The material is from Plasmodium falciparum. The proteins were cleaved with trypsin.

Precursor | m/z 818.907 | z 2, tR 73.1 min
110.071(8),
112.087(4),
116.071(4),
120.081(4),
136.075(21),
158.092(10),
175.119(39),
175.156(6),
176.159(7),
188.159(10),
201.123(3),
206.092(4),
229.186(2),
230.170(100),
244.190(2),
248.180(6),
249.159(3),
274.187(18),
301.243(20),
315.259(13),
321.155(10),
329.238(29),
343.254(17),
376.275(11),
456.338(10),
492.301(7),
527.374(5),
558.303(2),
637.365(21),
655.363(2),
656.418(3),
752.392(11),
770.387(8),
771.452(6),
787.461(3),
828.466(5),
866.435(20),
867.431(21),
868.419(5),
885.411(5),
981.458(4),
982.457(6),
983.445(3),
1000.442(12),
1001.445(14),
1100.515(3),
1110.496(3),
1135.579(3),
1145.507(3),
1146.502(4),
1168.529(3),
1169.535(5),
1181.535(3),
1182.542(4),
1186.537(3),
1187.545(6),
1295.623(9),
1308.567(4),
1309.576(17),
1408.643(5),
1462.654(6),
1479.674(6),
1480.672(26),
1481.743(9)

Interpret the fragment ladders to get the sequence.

The precursor ion at m/z 818.907 carries charge 2+, so its neutral mass is 1635.799 Da.

The y series is read from the C-terminus and starts from water plus a proton (19.018):
y1 175.119: +156.101 = R
y 637.365: +462.246 = residues not identified by this step
y 752.392: +115.027 = D
y 1145.507: +393.115 = residues not identified by this step
y 1308.567: +163.060 = Y
What is left from the last y ion to MH+: 328.24 = V with the terminal +229.16

The b-ion series, read from the N-terminus, with a start of 1.007 (one proton):
b1 329.238: +328.231 = V with the terminal +229.16
b2 492.301: +163.063 = Y
b3 655.363: +163.062 = Y
b4 770.387: +115.024 = D
b5 885.411: +115.024 = D
b6 1000.442: +115.031 = D
b 1186.537: +186.095 = tentatively W, or S + V, order unknown
Mass difference, last b ion to MH+ minus H2O: 432.26 = residues not identified by this step

The complement of y 175.119 lies 276.16 from b 1186.537: tentatively L/I + Y, order unknown

Reading, N- to C-terminus: [TMT6plex]-VYYDDD[gap 186.095][gap 276.16]R (unresolved stretches are given as masses).

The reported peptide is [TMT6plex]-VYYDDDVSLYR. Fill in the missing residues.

The gap of 186.095 is VS, calculated 186.100.
The gap of 276.16 is LY, calculated 276.147.
The whole peptide comes to 1635.798 Da, against 1635.799 measured.

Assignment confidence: very high, 99%
Interpreted peaks: 175.12: y1, 637.37: y5, 752.39: y6, 1145.51: y9, 1308.57: y10, 329.24: b1, 492.30: b2, 655.36: b3, 770.39: b4, 885.41: b5, 1000.44: b6, 1186.54: b8, 158.09: y1-NH3, 321.16: y2-NH3, 1168.53: b8-H2O, 301.24: a1, 112.09: R-NH3 immonium, 136.08: Y immonium, 230.17: tag ion, 1001.45: b6 isotope, 1146.50: y9 isotope